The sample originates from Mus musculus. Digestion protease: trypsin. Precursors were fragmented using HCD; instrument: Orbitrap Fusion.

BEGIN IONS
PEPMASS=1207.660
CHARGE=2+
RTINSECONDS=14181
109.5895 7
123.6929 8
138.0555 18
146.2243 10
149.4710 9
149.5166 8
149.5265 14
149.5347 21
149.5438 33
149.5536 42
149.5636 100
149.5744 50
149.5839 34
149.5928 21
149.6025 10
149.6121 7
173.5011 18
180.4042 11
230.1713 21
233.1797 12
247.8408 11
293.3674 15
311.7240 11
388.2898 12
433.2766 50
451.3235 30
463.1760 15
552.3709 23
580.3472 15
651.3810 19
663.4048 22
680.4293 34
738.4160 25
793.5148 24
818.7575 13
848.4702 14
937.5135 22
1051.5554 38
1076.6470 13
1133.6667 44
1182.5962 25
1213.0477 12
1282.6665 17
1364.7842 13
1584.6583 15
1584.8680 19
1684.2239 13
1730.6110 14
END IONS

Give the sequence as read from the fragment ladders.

For the precursor at m/z 1207.660 in charge state 2+, the neutral mass is 2413.305 Da.

y ladder (C-terminus first), start = water + proton (19.018):
y1 451.3235: +432.3057 = K(+304.21)
y2 552.3709: +101.0474 = T
y3 680.4293: +128.0584 = Q
y4 793.5148: +113.0855 = L/I
y6 1076.6470: +283.1322 = tentatively P + W, order unknown
y7 1133.6667: +57.0197 = G
Between the last y ion and the whole peptide (MH+): 1280.65 = a gap of unknown composition

b-ion ladder, read starting at the N-terminus, from a single proton (1.007):
b1 433.2766: +432.2693 = Q with the terminal +304.21
b2 580.3472: +147.0706 = F
b3 651.3810: +71.0338 = A
b4 738.4160: +87.0350 = S
b6 937.5135: +199.0975 = tentatively A + Q, order unknown
b7 1051.5554: +114.0419 = N
b8 1182.5962: +131.0408 = M

Given the precursor mass, the b ion at 1182.5962 and the y ion at 1133.6667 break bonds that are 99.06 apart: V

What the steps support is [TMTpro]-QFAS<199.0975>NMVG<283.1322>LQTK[TMTpro]; they leave the rest open. L stands for leucine or isoleucine, which have the same mass.

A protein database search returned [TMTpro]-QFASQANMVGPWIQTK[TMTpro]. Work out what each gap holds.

QA weighs 199.096, for the gap of 199.0975.
PW weighs 283.132, for the gap of 283.1322.
The whole peptide comes to 2413.307 Da, against 2413.305 measured.

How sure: very strong, 99%
Assigned peaks:
mz,ion
451.3235,y1
552.3709,y2
680.4293,y3
793.5148,y4
1076.6470,y6
1133.6667,y7
433.2766,b1
580.3472,b2
651.3810,b3
738.4160,b4
937.5135,b6
1051.5554,b7
1182.5962,b8
663.4048,y3-NH3
848.4702,b5-H2O